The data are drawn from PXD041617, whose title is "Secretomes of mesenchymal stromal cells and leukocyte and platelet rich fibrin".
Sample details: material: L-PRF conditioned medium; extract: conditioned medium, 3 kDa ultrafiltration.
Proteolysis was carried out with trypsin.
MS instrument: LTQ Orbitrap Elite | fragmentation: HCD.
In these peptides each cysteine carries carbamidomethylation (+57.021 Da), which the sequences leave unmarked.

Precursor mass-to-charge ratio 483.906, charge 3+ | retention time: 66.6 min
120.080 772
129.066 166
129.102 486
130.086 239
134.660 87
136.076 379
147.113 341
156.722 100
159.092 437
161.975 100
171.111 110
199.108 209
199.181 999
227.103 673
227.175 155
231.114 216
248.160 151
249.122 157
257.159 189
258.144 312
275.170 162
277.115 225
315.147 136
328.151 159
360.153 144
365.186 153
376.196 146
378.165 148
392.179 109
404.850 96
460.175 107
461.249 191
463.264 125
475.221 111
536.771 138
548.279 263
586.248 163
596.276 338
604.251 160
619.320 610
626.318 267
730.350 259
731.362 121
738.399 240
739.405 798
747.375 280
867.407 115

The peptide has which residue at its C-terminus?
It is lysine (K).

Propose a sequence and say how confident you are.
EFTPEVQASWQK
Conf.: very high
Other contenders: none

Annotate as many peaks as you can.
immonium F at 120.080 | y1-18 at 129.102 | y1-17 at 130.086 | y1 at 147.113 | immonium W at 159.092 | TP-28 internal at 171.111 | TP internal at 199.108 | PE internal at 227.103 | a2 at 249.122 | y2-18 at 257.159 | y2-17 at 258.144 | y2 at 275.170 | b2 at 277.115 | TPE internal at 328.151 | b3-18 at 360.153 | y6-18^2 at 365.186 | b3 at 378.165 | y3 at 461.249 | b4 at 475.221 | y9^2 at 536.771 | y4 at 548.279 | b5-18 at 586.248 | b5 at 604.251 | y5 at 619.320 | y6-17 at 730.350 | y6 at 747.375

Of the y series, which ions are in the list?
y1, y2, y3, y4, y5, y6 and y9.